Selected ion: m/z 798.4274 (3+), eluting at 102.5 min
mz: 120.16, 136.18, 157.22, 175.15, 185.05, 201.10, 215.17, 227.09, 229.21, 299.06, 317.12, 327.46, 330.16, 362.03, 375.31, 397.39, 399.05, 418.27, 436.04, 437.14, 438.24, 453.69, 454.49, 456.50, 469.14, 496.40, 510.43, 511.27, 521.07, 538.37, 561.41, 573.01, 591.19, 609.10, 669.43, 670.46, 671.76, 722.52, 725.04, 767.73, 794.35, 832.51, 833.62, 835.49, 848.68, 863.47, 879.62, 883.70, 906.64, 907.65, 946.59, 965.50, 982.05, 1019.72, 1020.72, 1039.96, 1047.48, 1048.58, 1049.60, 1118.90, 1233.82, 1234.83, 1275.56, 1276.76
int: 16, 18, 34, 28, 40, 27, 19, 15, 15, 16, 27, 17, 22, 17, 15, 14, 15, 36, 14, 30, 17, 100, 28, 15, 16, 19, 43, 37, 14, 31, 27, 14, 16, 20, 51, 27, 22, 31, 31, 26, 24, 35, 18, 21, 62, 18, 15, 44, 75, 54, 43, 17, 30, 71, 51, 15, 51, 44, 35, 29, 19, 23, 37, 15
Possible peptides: {"AIGLRPINALVDITNYMTFDR": 0.99}
Cleavages seen: 13 of 20 | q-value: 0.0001 | Neutral mass: 2392.260 Da
Assigned peaks: [(120.16, "immonium F"), (136.18, "immonium Y"), (157.22, "a2 or y1-H2O"), (175.15, "y1"), (185.05, "b2"), (418.27, "b8++"), (437.14, "y3"), (510.43, "b10++"), (538.37, "y4"), (669.43, "y5"), (670.46, "y5 isotope"), (832.51, "y6"), (833.62, "y6 isotope"), (835.49, "b8"), (863.47, "b16++"), (906.64, "b9"), (907.65, "b9 isotope"), (946.59, "y7"), (1019.72, "b10"), (1020.72, "b10 isotope"), (1047.48, "y8"), (1118.90, "b11"), (1233.82, "b12"), (1275.56, "y10")]

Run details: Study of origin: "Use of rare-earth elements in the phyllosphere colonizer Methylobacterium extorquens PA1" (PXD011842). Material from Methylorubrum extorquens PA1 was analysed. Sample conditions: strain: PA1; material: bacterial cells. Cleaved with trypsin. MS2 spectra: HCD, acquired on Orbitrap Fusion. Expect fragment mass errors of up to 0.5 m/z.